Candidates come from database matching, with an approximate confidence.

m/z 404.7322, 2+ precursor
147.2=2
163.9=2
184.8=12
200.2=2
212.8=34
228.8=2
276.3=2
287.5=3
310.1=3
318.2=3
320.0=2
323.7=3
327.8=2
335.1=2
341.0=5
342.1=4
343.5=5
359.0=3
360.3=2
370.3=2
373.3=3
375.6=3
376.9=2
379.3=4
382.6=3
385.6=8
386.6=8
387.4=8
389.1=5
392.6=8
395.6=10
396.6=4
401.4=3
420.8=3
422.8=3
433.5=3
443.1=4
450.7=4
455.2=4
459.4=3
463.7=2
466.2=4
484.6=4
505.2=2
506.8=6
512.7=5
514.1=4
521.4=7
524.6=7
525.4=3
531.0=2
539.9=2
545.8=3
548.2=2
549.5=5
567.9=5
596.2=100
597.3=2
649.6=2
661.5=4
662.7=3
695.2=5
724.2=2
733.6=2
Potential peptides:
- IVAYSGAK: favoured
Neutral mass: 807.450 Da
Explained peaks: y6 at 596.2, y7 at 695.2, b2 at 212.8, a2 at 184.8, precursor-H2O^2+ at 395.6, y6 isotope at 597.3

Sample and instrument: Organism of origin: Trichococcus patagoniensis. Sample details: strain: DSM 18806T; material: cells; treatment: growth at 30 °C; extract: French press lysate, in-gel tryptic digest; fraction: gel slice c. Protein digestion was performed with trypsin. Tandem mass spectra were obtained on LTQ Orbitrap by means of CID fragmentation. MS2 resolution: low (0.5 m/z tolerance).